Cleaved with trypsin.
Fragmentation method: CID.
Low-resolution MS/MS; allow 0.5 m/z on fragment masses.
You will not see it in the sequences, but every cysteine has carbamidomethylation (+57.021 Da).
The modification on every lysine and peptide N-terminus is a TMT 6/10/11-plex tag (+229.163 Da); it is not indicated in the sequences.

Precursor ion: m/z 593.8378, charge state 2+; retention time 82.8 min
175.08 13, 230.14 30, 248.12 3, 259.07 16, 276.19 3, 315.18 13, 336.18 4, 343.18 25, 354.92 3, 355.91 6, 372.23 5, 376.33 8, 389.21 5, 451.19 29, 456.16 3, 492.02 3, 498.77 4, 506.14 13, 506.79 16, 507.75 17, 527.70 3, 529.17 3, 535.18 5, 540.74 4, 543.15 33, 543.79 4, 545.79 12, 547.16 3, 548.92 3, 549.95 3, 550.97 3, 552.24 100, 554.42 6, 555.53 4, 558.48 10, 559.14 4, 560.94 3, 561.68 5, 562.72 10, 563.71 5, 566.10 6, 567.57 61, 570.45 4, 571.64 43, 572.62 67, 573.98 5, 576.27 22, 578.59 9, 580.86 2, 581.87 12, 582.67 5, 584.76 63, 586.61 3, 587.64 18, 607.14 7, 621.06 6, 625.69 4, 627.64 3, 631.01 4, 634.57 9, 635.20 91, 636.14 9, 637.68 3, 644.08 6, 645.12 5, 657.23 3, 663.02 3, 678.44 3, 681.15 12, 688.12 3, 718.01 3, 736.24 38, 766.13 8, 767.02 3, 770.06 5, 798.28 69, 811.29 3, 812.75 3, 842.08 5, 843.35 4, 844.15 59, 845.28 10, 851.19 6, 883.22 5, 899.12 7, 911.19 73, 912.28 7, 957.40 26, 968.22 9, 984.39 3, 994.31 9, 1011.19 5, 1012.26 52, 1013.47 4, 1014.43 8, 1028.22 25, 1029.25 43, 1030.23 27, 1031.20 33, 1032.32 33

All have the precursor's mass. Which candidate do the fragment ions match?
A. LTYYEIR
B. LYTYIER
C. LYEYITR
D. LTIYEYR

C = LYEYITR. The b and y ion matches total 8 for A, 9 for B, 12 for C and 6 for D.

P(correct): 0.99
Identified fragments: {"y1": 175.08, "y2-NH3": 259.07, "a1": 315.18, "b1": 343.18, "y3": 389.21, "b2": 506.14, "y4-NH3": 535.18, "y4": 552.24, "p-H2O^2": 584.76, "a3": 607.14, "b3": 635.20, "b3+i": 636.14, "y5": 681.15, "b4": 798.28, "y6": 844.15, "y6+i": 845.28, "b5": 911.19, "b5+i": 912.28, "b6-H2O": 994.31, "b6": 1012.26}